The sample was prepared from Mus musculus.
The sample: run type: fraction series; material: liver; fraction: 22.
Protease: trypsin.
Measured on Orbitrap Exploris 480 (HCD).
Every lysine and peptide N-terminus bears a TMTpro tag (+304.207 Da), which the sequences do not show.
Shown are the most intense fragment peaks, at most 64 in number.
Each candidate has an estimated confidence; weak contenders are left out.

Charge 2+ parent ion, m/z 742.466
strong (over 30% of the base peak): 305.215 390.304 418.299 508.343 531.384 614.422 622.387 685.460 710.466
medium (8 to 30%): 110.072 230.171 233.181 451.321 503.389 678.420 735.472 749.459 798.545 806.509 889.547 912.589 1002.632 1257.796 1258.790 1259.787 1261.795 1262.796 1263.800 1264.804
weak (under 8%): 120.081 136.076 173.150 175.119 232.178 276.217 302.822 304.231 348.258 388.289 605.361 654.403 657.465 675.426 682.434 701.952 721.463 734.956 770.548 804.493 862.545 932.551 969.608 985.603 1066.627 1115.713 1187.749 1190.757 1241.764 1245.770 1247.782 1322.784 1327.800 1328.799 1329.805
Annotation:
y1 451.32
y2 508.34
y3 622.39
y4 735.47
y5 806.51
y7 1066.63
b1 418.30
b2 531.38
b3 678.42
b4 749.46
b5 862.55
y3-NH3 605.36
y6-CH4SO 889.55
y7-CH4SO 1002.63
b3-CH4SO 614.42
b4-CH4SO 685.46
b5-CH4SO 798.55
b6-CH4SO 912.59
b7-CH4SO 969.61
a1 390.30
a2 503.39
a4 721.46
prec-CH4SO(2+) 710.47
cleaved tag 305.22
Match: ILM(ox)AINGK
Probability: 99%
Molecular formula: C54[13C]14H120N12[15N]4O17S; Theoretical neutral mass: 1482.9089 Da; Explained intensity: 68%; Bond coverage: 7 of 7; From protein: Membrane-associated progesterone receptor component 1 (Pgrmc1, O55022); Protein positions: 89-96; Order taken from the database: none